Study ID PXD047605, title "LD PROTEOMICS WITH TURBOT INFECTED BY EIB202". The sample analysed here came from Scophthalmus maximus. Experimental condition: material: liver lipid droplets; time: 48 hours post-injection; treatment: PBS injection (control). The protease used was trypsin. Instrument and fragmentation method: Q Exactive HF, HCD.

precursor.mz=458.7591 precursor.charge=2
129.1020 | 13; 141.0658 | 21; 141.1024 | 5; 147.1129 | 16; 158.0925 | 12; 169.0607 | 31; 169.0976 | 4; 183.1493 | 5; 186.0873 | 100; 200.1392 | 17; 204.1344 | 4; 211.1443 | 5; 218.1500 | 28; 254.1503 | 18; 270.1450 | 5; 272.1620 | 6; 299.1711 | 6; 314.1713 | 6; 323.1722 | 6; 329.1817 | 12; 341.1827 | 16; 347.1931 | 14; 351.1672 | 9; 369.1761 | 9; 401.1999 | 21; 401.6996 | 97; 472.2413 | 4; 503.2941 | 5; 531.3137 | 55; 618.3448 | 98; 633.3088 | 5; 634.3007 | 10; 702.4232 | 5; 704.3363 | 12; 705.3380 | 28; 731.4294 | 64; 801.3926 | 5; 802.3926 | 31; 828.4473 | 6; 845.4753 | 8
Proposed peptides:
- ANLSALEAK | 0.99
Mass error: +1.2 ppm | Bonds covered: 7 of 8 | Precursor neutral mass: 915.504 Da | Stretches of unproven order: A5-L6
Ions assigned: [(147.1129, "y1"), (218.1500, "y2"), (347.1931, "y3"), (531.3137, "y5"), (618.3448, "y6"), (731.4294, "y7"), (845.4753, "y8"), (186.0873, "b2"), (299.1711, "b3"), (129.1020, "y1-H2O"), (200.1392, "y2-H2O"), (329.1817, "y3-H2O"), (828.4473, "y8-NH3"), (169.0607, "b2-NH3"), (369.1761, "b4-NH3"), (158.0925, "a2"), (254.1503, "internal-LSA-H2O"), (272.1620, "internal-LSA"), (314.1713, "internal-ALE"), (401.1999, "internal-SALE")]